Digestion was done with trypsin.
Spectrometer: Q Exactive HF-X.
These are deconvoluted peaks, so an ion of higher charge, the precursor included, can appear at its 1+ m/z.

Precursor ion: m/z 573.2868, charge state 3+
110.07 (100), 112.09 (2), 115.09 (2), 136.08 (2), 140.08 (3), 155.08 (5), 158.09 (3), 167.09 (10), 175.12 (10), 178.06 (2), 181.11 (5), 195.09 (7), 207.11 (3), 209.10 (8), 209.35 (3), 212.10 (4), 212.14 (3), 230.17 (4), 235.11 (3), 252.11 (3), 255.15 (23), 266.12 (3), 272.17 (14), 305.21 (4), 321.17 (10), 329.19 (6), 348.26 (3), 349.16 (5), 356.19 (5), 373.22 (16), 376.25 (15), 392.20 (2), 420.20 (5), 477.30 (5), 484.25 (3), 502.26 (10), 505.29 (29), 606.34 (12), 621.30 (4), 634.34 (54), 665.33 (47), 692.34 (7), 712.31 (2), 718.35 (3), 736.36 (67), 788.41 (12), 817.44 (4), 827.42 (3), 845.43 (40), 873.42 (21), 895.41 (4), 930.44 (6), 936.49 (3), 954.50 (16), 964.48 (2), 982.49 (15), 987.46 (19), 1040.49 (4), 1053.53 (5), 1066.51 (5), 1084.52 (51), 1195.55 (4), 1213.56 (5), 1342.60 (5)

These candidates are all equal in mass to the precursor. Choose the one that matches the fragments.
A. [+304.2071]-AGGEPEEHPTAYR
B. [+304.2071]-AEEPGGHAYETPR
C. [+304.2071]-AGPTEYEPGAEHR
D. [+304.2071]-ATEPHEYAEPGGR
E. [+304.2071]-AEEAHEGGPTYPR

Answer: B, [+304.2071]-AEEPGGHAYETPR. b and y ions matched to peaks: 5 for A, 19 for B, 3 for C, 5 for D and 8 for E.

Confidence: 0.99
Explained peaks:
m/z 175.12: y1
m/z 272.17: y2
m/z 373.22: y3
m/z 502.26: y4
m/z 665.33: y5
m/z 736.36: y6
m/z 873.42: y7
m/z 930.44: y8
m/z 987.46: y9
m/z 1084.52: y10
m/z 1213.56: y11
m/z 1342.60: y12
m/z 376.25: b1
m/z 505.29: b2
m/z 634.34: b3
m/z 788.41: b5
m/z 845.43: b6
m/z 982.49: b7
m/z 1053.53: b8
m/z 158.09: y1-NH3
m/z 255.15: y2-NH3
m/z 356.19: y3-NH3
m/z 484.25: y4-H2O
m/z 718.35: y6-H2O
m/z 1066.51: y10-H2O
m/z 1195.55: y11-H2O
m/z 827.42: b6-H2O
m/z 964.48: b7-H2O
m/z 348.26: a1
m/z 477.30: a2
m/z 606.34: a3
m/z 817.44: a6
m/z 954.50: a7
m/z 155.08: PG internal
m/z 167.09: GH-CO internal
m/z 181.11: HA-CO internal
m/z 195.09: GH internal
m/z 207.11: AY-CO internal
m/z 209.10: HA internal
m/z 212.10: PGG internal
m/z 235.11: AY internal
m/z 252.11: GGH internal
m/z 266.12: GHA internal
m/z 349.16: PGGH internal
m/z 420.20: PGGHA internal
m/z 110.07: immonium H
m/z 112.09: immonium R-NH3
m/z 136.08: immonium Y
m/z 305.21: cleaved tag